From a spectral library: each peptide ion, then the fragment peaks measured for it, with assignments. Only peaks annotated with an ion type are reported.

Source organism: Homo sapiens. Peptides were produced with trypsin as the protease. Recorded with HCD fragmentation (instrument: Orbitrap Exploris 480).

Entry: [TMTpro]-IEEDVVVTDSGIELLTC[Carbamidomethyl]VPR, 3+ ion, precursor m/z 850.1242
m/z:791.410 | height:100 | ann:b(4)
m/z:890.478 | height:89 | ann:b(5)
m/z:989.546 | height:58 | ann:b(6)
m/z:632.318 | height:32 | ann:y(5)
m/z:272.171 | height:30 | ann:y(2)
m/z:987.528 | height:28 | ann:y(8)
m/z:745.402 | height:23 | ann:y(6)
m/z:175.119 | height:22 | ann:y(1)
m/z:858.486 | height:21 | ann:y(7)
m/z:1088.617 | height:19 | ann:b(7)
m/z:255.145 | height:19 | ann:y(2)-NH3
m/z:418.298 | height:17 | ann:b(1)
m/z:531.270 | height:14 | ann:y(4)
m/z:1157.635 | height:12 | ann:y(10)
m/z:1244.670 | height:12 | ann:y(11)
m/z:305.214 | height:10 | ann:whole tag
m/z:547.341 | height:10 | ann:b(2)
m/z:217.081 | height:9 | ann:int. TD
m/z:676.382 | height:9 | ann:b(3)
m/z:1359.697 | height:8 | ann:y(12)
m/z:371.240 | height:8 | ann:y(3)
m/z:1100.609 | height:8 | ann:y(9)
m/z:1461.744 | height:7 | ann:y(13) M+1
m/z:243.134 | height:7 | ann:int. IE
m/z:1460.738 | height:7 | ann:y(13)
m/z:201.123 | height:6 | ann:int. VT
Confidence: 0.99

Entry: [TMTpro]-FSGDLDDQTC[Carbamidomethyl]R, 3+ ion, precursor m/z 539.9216
m/z:711.363 | height:100 | ann:b(4)
m/z:175.119 | height:35 | ann:y(1)
m/z:679.283 | height:35 | ann:y(5)
m/z:794.309 | height:33 | ann:y(6)
m/z:452.283 | height:32 | ann:b(1)
m/z:564.256 | height:30 | ann:y(4)
m/z:436.197 | height:25 | ann:y(3)
m/z:547.229 | height:20 | ann:y(4)-NH3
m/z:596.336 | height:18 | ann:b(3)
m/z:305.214 | height:16 | ann:whole tag
m/z:201.123 | height:16 | ann:int. DL-CO
m/z:318.123 | height:15 | ann:y(2)-NH3
m/z:335.149 | height:14 | ann:y(2)
m/z:424.288 | height:10 | ann:a(1)
m/z:158.092 | height:9 | ann:y(1)-NH3
m/z:521.305 | height:8 | ann:b(2)-H2O
m/z:229.118 | height:8 | ann:int. DL
m/z:776.299 | height:7 | ann:y(6)-H2O
m/z:260.088 | height:6 | ann:int. SGD
m/z:120.081 | height:6 | ann:Imm-F
m/z:546.245 | height:6 | ann:y(4)-H2O
m/z:145.061 | height:6 | ann:int. SG
Confidence: 0.99

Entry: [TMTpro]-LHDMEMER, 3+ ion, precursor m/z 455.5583
m/z:110.071 | height:100 | ann:Imm-H
m/z:418.298 | height:41 | ann:b(1)
m/z:175.119 | height:22 | ann:y(1)
m/z:695.284 | height:17 | ann:y(5)
m/z:335.695 | height:16 | ann:b(3)^2
m/z:810.310 | height:15 | ann:y(6)
m/z:305.214 | height:14 | ann:whole tag
m/z:390.303 | height:14 | ann:a(1)
m/z:278.182 | height:11 | ann:b(2)^2
m/z:435.201 | height:8 | ann:y(3)
m/z:564.244 | height:7 | ann:y(4)
m/z:253.093 | height:5 | ann:int. HD
m/z:261.090 | height:5 | ann:int. ME
m/z:158.092 | height:4 | ann:y(1)-NH3
m/z:219.079 | height:4 | ann:int. DM-CO
m/z:947.368 | height:4 | ann:y(7)
m/z:376.117 | height:4 | ann:int. DME
m/z:112.087 | height:3 | ann:Imm-R-NH3
m/z:287.134 | height:3 | ann:y(2)-NH3
m/z:233.095 | height:3 | ann:int. ME-CO
m/z:418.175 | height:3 | ann:y(3)-NH3
m/z:247.074 | height:3 | ann:int. DM
m/z:474.189 | height:2 | ann:y(7)^2
m/z:546.233 | height:2 | ann:y(4)-H2O
m/z:304.161 | height:2 | ann:y(2)
Confidence: 0.99

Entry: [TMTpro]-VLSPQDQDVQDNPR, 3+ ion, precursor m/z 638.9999
m/z:604.398 | height:100 | ann:b(3)
m/z:404.282 | height:64 | ann:b(1)
m/z:517.366 | height:62 | ann:b(2)
m/z:386.214 | height:37 | ann:y(3)
m/z:728.368 | height:35 | ann:y(6)
m/z:586.388 | height:34 | ann:b(3)-H2O
m/z:629.300 | height:33 | ann:y(5)
m/z:272.171 | height:30 | ann:y(2)
m/z:843.395 | height:30 | ann:y(7)
m/z:226.118 | height:27 | ann:int. PQ
m/z:1086.480 | height:24 | ann:y(9)
m/z:376.288 | height:22 | ann:a(1)
m/z:255.145 | height:21 | ann:y(2)-NH3
m/z:341.145 | height:20 | ann:int. PQD
m/z:175.119 | height:19 | ann:y(1)
m/z:501.241 | height:17 | ann:y(4)
m/z:244.093 | height:16 | ann:int. QD
m/z:305.214 | height:15 | ann:whole tag
m/z:954.427 | height:13 | ann:y(8)-NH3
m/z:971.452 | height:12 | ann:y(8)
m/z:576.403 | height:12 | ann:a(3)
m/z:369.188 | height:10 | ann:y(3)-NH3
m/z:612.272 | height:9 | ann:y(5)-NH3
m/z:1197.513 | height:7 | ann:y(10)-NH3
m/z:829.509 | height:7 | ann:b(5)
m/z:359.120 | height:7 | ann:int. DQD
m/z:198.124 | height:6 | ann:int. PQ-CO
m/z:584.230 | height:5 | ann:int. PQDQD
Confidence: 0.99